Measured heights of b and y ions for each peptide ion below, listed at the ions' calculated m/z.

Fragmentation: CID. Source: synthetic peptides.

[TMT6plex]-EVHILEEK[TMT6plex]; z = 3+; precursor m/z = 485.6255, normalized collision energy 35
pic 298.174 intensité 81.98 (b3²⁺)
pic 317.684 intensité 1.00 (y3²⁺)
pic 354.716 intensité 100.00 (b4²⁺)
pic 359.213 intensité 7.00 (b1)
pic 374.226 intensité 7.00 (y4²⁺)
pic 376.276 intensité 22.00 (y1)
pic 411.258 intensité 38.99 (b5²⁺)
pic 430.768 intensité 9.00 (y5²⁺)
pic 458.281 intensité 13.00 (b2)
pic 475.779 intensité 37.99 (b6²⁺)
pic 499.298 intensité 1.00 (y6²⁺)
pic 505.318 intensité 47.00 (y2)
pic 540.300 intensité 14.00 (b7²⁺)
pic 548.832 intensité 9.00 (y7²⁺)
pic 595.340 intensité 74.02 (b3)
pic 634.361 intensité 85.99 (y3)
pic 708.424 intensité 16.00 (b4)
pic 747.445 intensité 56.01 (y4)
pic 821.508 intensité 1.00 (b5)
pic 860.529 intensité 3.00 (y5)

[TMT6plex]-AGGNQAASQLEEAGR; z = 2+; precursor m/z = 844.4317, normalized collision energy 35
pic 301.207 intensité 23.00 (b1)
pic 303.178 intensité 38.99 (y3)
pic 358.229 intensité 16.00 (b2)
pic 415.250 intensité 24.00 (b3)
pic 432.220 intensité 54.00 (y4)
pic 529.293 intensité 41.99 (b4)
pic 561.263 intensité 20.00 (y5)
pic 657.352 intensité 75.98 (b5)
pic 674.347 intensité 37.99 (y6)
pic 694.332 intensité 2.00 (y14²⁺)
pic 728.389 intensité 83.01 (b6)
pic 799.426 intensité 100.00 (b7)
pic 802.405 intensité 18.01 (y7)
pic 886.458 intensité 37.01 (b8)
pic 889.437 intensité 60.01 (y8)
pic 960.474 intensité 66.99 (y9)
pic 1014.517 intensité 62.99 (b9)
pic 1031.512 intensité 64.99 (y10)
pic 1127.601 intensité 39.99 (b10)
pic 1159.570 intensité 22.00 (y11)
pic 1256.643 intensité 79.98 (b11)
pic 1273.613 intensité 15.00 (y12)
pic 1330.635 intensité 20.00 (y13)
pic 1385.686 intensité 66.99 (b12)
pic 1387.656 intensité 81.01 (y14)
pic 1456.723 intensité 14.00 (b13)
pic 1513.744 intensité 33.01 (b14)

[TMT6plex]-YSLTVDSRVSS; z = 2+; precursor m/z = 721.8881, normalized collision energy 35
pic 393.234 intensité 11.00 (b1)
pic 448.251 intensité 2.00 (y4)
pic 480.266 intensité 11.00 (b2)
pic 535.283 intensité 100.00 (y5)
pic 576.317 intensité 1.00 (b8²⁺)
pic 593.350 intensité 10.00 (b3)
pic 650.310 intensité 11.00 (y6)
pic 694.397 intensité 14.00 (b4)
pic 749.379 intensité 5.00 (y7)
pic 793.466 intensité 7.00 (b5)
pic 850.427 intensité 11.00 (y8)
pic 908.493 intensité 87.01 (b6)
pic 963.511 intensité 7.00 (y9)
pic 995.525 intensité 7.00 (b7)
pic 1050.543 intensité 20.00 (y10)
pic 1250.694 intensité 2.00 (b9)

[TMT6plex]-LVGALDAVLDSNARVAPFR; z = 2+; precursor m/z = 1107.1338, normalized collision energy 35
pic 343.254 intensité 7.00 (b1)
pic 419.240 intensité 2.00 (y3)
pic 442.323 intensité 10.00 (b2)
pic 490.277 intensité 3.00 (y4)
pic 499.344 intensité 8.00 (b3)
pic 509.283 intensité 6.00 (y9²⁺)
pic 570.381 intensité 14.00 (b4)
pic 589.346 intensité 6.00 (y5)
pic 623.339 intensité 1.00 (y11²⁺)
pic 683.465 intensité 13.00 (b5)
pic 708.391 intensité 22.00 (y13²⁺)
pic 745.447 intensité 2.00 (y6)
pic 765.905 intensité 2.00 (y14²⁺)
pic 798.492 intensité 100.00 (b6)
pic 812.965 intensité 3.00 (b14²⁺)
pic 816.484 intensité 4.00 (y7)
pic 822.447 intensité 2.00 (y15²⁺)
pic 862.499 intensité 13.00 (b15²⁺)
pic 869.529 intensité 20.00 (b7)
pic 886.476 intensité 5.00 (y17²⁺)
pic 898.017 intensité 5.00 (b16²⁺)
pic 930.527 intensité 3.00 (y8)
pic 936.010 intensité 7.00 (y18²⁺)
pic 946.544 intensité 3.00 (b17²⁺)
pic 968.598 intensité 20.00 (b8)
pic 1017.559 intensité 85.99 (y9)
pic 1020.078 intensité 12.00 (b18²⁺)
pic 1081.682 intensité 12.00 (b9)
pic 1132.586 intensité 2.00 (y10)
pic 1196.709 intensité 85.99 (b10)
pic 1245.670 intensité 2.00 (y11)
pic 1283.741 intensité 1.00 (b11)
pic 1344.738 intensité 2.00 (y12)
pic 1397.784 intensité 20.00 (b12)
pic 1415.775 intensité 42.99 (y13)
pic 1468.821 intensité 1.00 (b13)
pic 1530.802 intensité 2.00 (y14)
pic 1624.922 intensité 4.00 (b14)
pic 1723.990 intensité 3.00 (b15)
pic 1795.027 intensité 4.00 (b16)

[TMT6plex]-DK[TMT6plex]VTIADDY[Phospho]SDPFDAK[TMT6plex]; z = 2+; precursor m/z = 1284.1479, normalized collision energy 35
pic 376.276 intensité 4.00 (y1)
pic 447.313 intensité 37.01 (y2)
pic 562.340 intensité 3.00 (y3)
pic 658.877 intensité 1.00 (b8²⁺)
pic 702.455 intensité 5.00 (b2)
pic 709.408 intensité 1.00 (y4)
pic 801.523 intensité 11.00 (b3)
pic 806.461 intensité 100.00 (y5)
pic 881.421 intensité 3.00 (b11²⁺)
pic 883.890 intensité 1.00 (y13²⁺)
pic 902.571 intensité 7.00 (b4)
pic 921.488 intensité 3.00 (y6)
pic 1003.482 intensité 2.00 (b13²⁺)
pic 1008.520 intensité 3.00 (y7)
pic 1015.655 intensité 15.00 (b5)
pic 1060.995 intensité 2.00 (b14²⁺)
pic 1086.692 intensité 10.00 (b6)
pic 1096.514 intensité 2.00 (b15²⁺)
pic 1112.053 intensité 34.01 (y15²⁺)
pic 1201.719 intensité 33.01 (b7)
pic 1251.550 intensité 24.00 (y8)
pic 1316.746 intensité 23.00 (b8)
pic 1366.577 intensité 18.99 (y9)
pic 1481.604 intensité 4.00 (y10)
pic 1552.641 intensité 12.00 (y11)
pic 1559.776 intensité 2.00 (b9)
pic 1646.808 intensité 2.00 (b10)
pic 1665.725 intensité 5.00 (y12)
pic 1761.835 intensité 62.99 (b11)
pic 1766.772 intensité 5.00 (y13)
pic 1865.841 intensité 2.00 (y14)

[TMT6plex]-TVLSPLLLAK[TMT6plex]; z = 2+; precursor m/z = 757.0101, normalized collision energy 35
pic 331.218 intensité 18.99 (b1)
pic 376.276 intensité 24.00 (y1)
pic 430.286 intensité 40.99 (b2)
pic 442.313 intensité 1.00 (y6²⁺)
pic 447.313 intensité 31.01 (y2)
pic 542.371 intensité 4.00 (y8²⁺)
pic 543.370 intensité 58.01 (b3)
pic 560.397 intensité 28.00 (y3)
pic 630.402 intensité 77.00 (b4)
pic 673.481 intensité 14.00 (y4)
pic 727.455 intensité 2.00 (b5)
pic 786.565 intensité 5.00 (y5)
pic 840.539 intensité 17.00 (b6)
pic 883.618 intensité 100.00 (y6)
pic 953.623 intensité 30.00 (b7)
pic 970.650 intensité 71.00 (y7)
pic 1066.707 intensité 25.00 (b8)
pic 1083.734 intensité 42.99 (y8)
pic 1137.745 intensité 20.00 (b9)
pic 1182.802 intensité 21.00 (y9)

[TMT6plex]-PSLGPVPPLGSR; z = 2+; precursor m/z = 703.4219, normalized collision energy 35
pic 262.151 intensité 1.00 (y2)
pic 319.172 intensité 2.00 (y3)
pic 414.255 intensité 29.00 (b2)
pic 432.257 intensité 1.00 (y4)
pic 527.339 intensité 36.01 (b3)
pic 529.309 intensité 6.00 (y5)
pic 540.314 intensité 1.00 (y11²⁺)
pic 584.361 intensité 43.99 (b4)
pic 626.362 intensité 64.01 (y6)
pic 681.413 intensité 14.00 (b5)
pic 725.430 intensité 2.00 (y7)
pic 780.482 intensité 100.00 (b6)
pic 822.483 intensité 47.00 (y8)
pic 877.534 intensité 3.00 (b7)
pic 879.505 intensité 85.01 (y9)
pic 974.587 intensité 2.00 (b8)
pic 992.589 intensité 18.99 (y10)
pic 1079.621 intensité 11.00 (y11)
pic 1087.671 intensité 7.00 (b9)
pic 1144.693 intensité 3.00 (b10)
pic 1231.725 intensité 11.00 (b11)

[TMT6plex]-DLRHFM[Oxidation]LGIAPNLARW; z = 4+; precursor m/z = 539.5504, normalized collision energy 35
pic 361.198 intensité 1.00 (y2)
pic 378.711 intensité 42.99 (y6²⁺)
pic 405.888 intensité 4.00 (b8³⁺)
pic 414.230 intensité 6.00 (y7²⁺)
pic 432.235 intensité 9.00 (y3)
pic 443.583 intensité 9.00 (b9³⁺)
pic 458.281 intensité 1.00 (b2)
pic 467.262 intensité 33.01 (b10³⁺)
pic 499.283 intensité 3.00 (y9²⁺)
pic 545.319 intensité 4.00 (y4)
pic 566.640 intensité 2.00 (y14³⁺)
pic 575.322 intensité 13.00 (b13³⁺)
pic 599.001 intensité 2.00 (b14³⁺)
pic 608.329 intensité 6.00 (b8²⁺)
pic 651.035 intensité 9.00 (b15³⁺)
pic 659.362 intensité 4.00 (y5)
pic 664.871 intensité 28.00 (b9²⁺)
pic 700.390 intensité 100.00 (b10²⁺)
pic 756.415 intensité 13.00 (y6)
pic 805.937 intensité 11.00 (b12²⁺)

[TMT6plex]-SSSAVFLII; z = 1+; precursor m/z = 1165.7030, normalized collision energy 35
pic 404.234 intensité 1.00 (b2)
pic 491.266 intensité 4.00 (b3)
pic 562.303 intensité 12.00 (b4)
pic 661.372 intensité 26.00 (b5)
pic 808.440 intensité 39.99 (b6)
pic 921.524 intensité 85.99 (b7)
pic 1034.608 intensité 100.00 (b8)

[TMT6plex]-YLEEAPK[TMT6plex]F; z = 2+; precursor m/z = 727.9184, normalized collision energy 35
pic 393.234 intensité 37.01 (b1)
pic 506.318 intensité 28.00 (b2)
pic 523.344 intensité 8.00 (y2)
pic 620.397 intensité 100.00 (y3)
pic 635.360 intensité 56.98 (b3)
pic 645.379 intensité 58.01 (b7²⁺)
pic 691.434 intensité 62.99 (y4)
pic 764.403 intensité 81.98 (b4)
pic 820.477 intensité 39.99 (y5)
pic 835.440 intensité 77.98 (b5)
pic 932.493 intensité 2.00 (b6)
pic 949.519 intensité 45.00 (y6)
pic 1062.603 intensité 50.98 (y7)

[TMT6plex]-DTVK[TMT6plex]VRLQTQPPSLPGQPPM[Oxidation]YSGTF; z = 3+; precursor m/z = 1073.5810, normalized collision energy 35
pic 750.469 intensité 3.70 (b9²⁺)
pic 814.498 intensité 55.57 (b10²⁺)
pic 818.339 intensité 1.85 (y7)
pic 863.025 intensité 1.85 (b11²⁺)
pic 915.392 intensité 59.28 (y8)
pic 955.067 intensité 25.93 (b13²⁺)
pic 1011.609 intensité 100.00 (b14²⁺)
pic 1088.646 intensité 7.41 (b16²⁺)
pic 1197.525 intensité 31.47 (y11)
pic 1201.202 intensité 5.55 (b18²⁺)
pic 1310.609 intensité 1.85 (y12)
pic 1323.246 intensité 5.55 (b20²⁺)
pic 1404.778 intensité 3.70 (b21²⁺)
pic 1437.773 intensité 1.85 (y24²⁺)
pic 1527.328 intensité 1.85 (b24²⁺)
pic 1591.746 intensité 11.11 (y15)
pic 1627.990 intensité 7.41 (b10)

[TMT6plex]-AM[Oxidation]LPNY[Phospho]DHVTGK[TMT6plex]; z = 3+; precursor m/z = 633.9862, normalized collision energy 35
pic 301.207 intensité 2.00 (b1)
pic 376.276 intensité 11.00 (y1)
pic 385.740 intensité 7.00 (y5²⁺)
pic 433.297 intensité 25.00 (y2)
pic 443.253 intensité 2.00 (y6²⁺)
pic 448.243 intensité 7.00 (b2)
pic 534.345 intensité 100.00 (y3)
pic 561.327 intensité 9.00 (b3)
pic 564.768 intensité 4.00 (y7²⁺)
pic 621.789 intensité 18.99 (y8²⁺)
pic 658.380 intensité 1.00 (b4)
pic 670.316 intensité 15.00 (y9²⁺)
pic 683.807 intensité 42.99 (b9²⁺)
pic 726.858 intensité 10.00 (y10²⁺)
pic 734.331 intensité 7.00 (b10²⁺)
pic 762.841 intensité 3.00 (b11²⁺)
pic 770.472 intensité 3.00 (y5)
pic 772.422 intensité 3.00 (b5)
pic 800.376 intensité 4.00 (y11²⁺)
pic 885.499 intensité 1.00 (y6)
pic 1015.452 intensité 3.00 (b6)
pic 1130.479 intensité 17.00 (b7)